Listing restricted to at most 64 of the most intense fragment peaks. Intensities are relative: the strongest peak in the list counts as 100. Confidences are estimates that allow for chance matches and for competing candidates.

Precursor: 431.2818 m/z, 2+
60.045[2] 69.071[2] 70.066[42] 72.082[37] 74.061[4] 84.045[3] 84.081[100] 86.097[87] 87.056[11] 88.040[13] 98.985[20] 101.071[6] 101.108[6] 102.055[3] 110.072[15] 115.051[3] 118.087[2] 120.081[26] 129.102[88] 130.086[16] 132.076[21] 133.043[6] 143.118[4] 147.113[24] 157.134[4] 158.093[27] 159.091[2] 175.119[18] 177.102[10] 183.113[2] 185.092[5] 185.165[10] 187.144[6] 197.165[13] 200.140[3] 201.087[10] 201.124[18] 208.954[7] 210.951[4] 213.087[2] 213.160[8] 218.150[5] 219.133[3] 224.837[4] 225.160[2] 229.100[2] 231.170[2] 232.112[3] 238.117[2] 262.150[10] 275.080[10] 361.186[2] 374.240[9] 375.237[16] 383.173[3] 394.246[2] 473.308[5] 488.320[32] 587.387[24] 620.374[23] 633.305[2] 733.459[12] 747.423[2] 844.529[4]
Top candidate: unidentified

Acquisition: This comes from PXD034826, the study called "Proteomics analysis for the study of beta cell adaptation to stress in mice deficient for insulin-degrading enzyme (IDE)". Sample origin: Mus musculus. Conditions of this sample: strain: NOD; material: pancreatic islets. The digest was prepared with trypsin. Instrument | timsTOF. Fragment peaks have been charge-reduced to 1+ wherever their charge could be determined.